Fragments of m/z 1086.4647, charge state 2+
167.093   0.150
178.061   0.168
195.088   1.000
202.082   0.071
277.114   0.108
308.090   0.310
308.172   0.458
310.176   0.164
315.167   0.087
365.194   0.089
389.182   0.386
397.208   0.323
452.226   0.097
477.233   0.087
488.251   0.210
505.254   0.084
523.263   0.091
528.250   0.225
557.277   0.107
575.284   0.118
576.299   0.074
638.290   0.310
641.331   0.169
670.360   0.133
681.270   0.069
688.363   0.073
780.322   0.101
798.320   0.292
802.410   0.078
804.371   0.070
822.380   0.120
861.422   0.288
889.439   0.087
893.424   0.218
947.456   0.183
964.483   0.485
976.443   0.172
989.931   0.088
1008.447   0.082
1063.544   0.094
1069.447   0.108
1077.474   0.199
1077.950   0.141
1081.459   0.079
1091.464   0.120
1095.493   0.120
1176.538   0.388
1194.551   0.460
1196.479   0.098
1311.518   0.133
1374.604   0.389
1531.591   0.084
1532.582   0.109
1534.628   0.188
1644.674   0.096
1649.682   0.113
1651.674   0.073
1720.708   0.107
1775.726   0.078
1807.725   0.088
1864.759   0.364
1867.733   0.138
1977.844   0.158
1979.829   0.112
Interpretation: GHIGSADC[Carbamidomethyl]PWDDGYLMSYK
Estimated probability: 0.99
Elemental formula: C95H134N24O31S2
Calculated mass: 2170.9088 Da
Backbone bonds with an ion: 14 of 18
Neutral mass: 2170.915 Da
Peak identities:
167.093   0.150 <a2>
178.061   0.168 <unknown>
195.088   1.000 <b2>
202.082   0.071 <unknown>
277.114   0.108 <unknown>
308.090   0.310 <unknown>
308.172   0.458 <b3>
310.176   0.164 <y2>
315.167   0.087 <unknown>
365.194   0.089 <b4>
389.182   0.386 <unknown>
397.208   0.323 <y3>
452.226   0.097 <b5>
477.233   0.087 <unknown>
488.251   0.210 <unknown>
505.254   0.084 <b6-H2O>
523.263   0.091 <b6>
528.250   0.225 <y4>
557.277   0.107 <unknown>
575.284   0.118 <unknown>
576.299   0.074 <unknown>
638.290   0.310 <b7>
641.331   0.169 <y5>
670.360   0.133 <unknown>
681.270   0.069 <unknown>
688.363   0.073 <unknown>
780.322   0.101 <unknown>
798.320   0.292 <b8>
802.410   0.078 <unknown>
804.371   0.070 <unknown>
822.380   0.120 <unknown>
861.422   0.288 <y7>
889.439   0.087 <unknown>
893.424   0.218 <unknown>
947.456   0.183 <unknown>
964.483   0.485 <unknown>
976.443   0.172 <y8>
989.931   0.088 <unknown>
1008.447   0.082 <unknown>
1063.544   0.094 <unknown>
1069.447   0.108 <unknown>
1077.474   0.199 <unknown>
1077.950   0.141 <precursor-NH3^2+>
1081.459   0.079 <b10>
1091.464   0.120 <y9>
1095.493   0.120 <unknown>
1176.538   0.388 <unknown>
1194.551   0.460 <unknown>
1196.479   0.098 <b11>
1311.518   0.133 <b12>
1374.604   0.389 <y11>
1531.591   0.084 <b14>
1532.582   0.109 <b14 iso1>
1534.628   0.188 <y12>
1644.674   0.096 <b15>
1649.682   0.113 <unknown>
1651.674   0.073 <unknown>
1720.708   0.107 <y14>
1775.726   0.078 <b16>
1807.725   0.088 <y15>
1864.759   0.364 <y16>
1867.733   0.138 <unknown>
1977.844   0.158 <y17>
1979.829   0.112 <unknown>

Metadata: Recorded for this sample: organism: Ixodes scapularis; material: saliva. Cleavage enzyme: trypsin. Measurements were performed with Q Exactive as the instrument.